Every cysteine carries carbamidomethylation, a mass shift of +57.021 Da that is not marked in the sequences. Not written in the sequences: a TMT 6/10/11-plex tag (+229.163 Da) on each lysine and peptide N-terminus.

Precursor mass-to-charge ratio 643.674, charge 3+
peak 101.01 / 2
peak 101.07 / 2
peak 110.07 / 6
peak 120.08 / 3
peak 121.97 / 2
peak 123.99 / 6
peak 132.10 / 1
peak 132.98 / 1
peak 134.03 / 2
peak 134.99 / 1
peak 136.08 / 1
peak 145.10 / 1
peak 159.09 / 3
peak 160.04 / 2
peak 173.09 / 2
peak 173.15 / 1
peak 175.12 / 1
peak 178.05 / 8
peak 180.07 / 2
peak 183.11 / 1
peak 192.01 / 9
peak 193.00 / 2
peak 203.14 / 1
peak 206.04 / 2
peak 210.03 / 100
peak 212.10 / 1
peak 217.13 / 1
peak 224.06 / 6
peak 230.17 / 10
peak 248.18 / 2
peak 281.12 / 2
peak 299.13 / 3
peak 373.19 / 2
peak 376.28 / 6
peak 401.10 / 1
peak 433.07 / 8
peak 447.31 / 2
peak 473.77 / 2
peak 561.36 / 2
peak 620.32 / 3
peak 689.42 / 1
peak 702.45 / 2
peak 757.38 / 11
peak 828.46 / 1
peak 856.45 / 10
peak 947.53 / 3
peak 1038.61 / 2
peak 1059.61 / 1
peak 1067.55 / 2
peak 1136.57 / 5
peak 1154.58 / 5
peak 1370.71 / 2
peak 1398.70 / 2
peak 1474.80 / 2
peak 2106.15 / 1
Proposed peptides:
1. FGGEHVPNSPFQVTAL | near certain, 99%
Modified residues: only the fixed ones; Formula: C86[13C]4H134N21[15N]O25; Theoretical neutral mass: 1927.9995 Da; Matched intensity: 25%; Backbone bonds with an ion: 8 of 15; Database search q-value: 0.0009; Measured neutral mass: 1928.000 Da; Peptide ends: one end was not made by the enzyme
Fragment matches:
m/z 757.38: b(5)
m/z 230.17: tag ion
m/z 856.45: b(6)
m/z 110.07: immonium H
m/z 1136.57: b(9)-H2O
m/z 1154.58: b(9)
m/z 120.08: immonium F
m/z 620.32: b(4)
m/z 101.07: immonium Q
m/z 1398.70: b(11)
m/z 1370.71: a(11)
m/z 1067.55: b(8)
m/z 203.14: y(2)
m/z 828.46: a(6)
m/z 132.10: y(1)

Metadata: The specimen is from Homo sapiens. Experimental condition: material: esophageal biopsy; multiplexed: Barrett's esophagus, paired adjacent normal and non-Barrett's control biopsies. Proteins were digested with trypsin. Mass spectrometer used: Q Exactive HF-X. Multiply charged fragments may be listed at their singly charged m/z, since the data were charge-deconvoluted.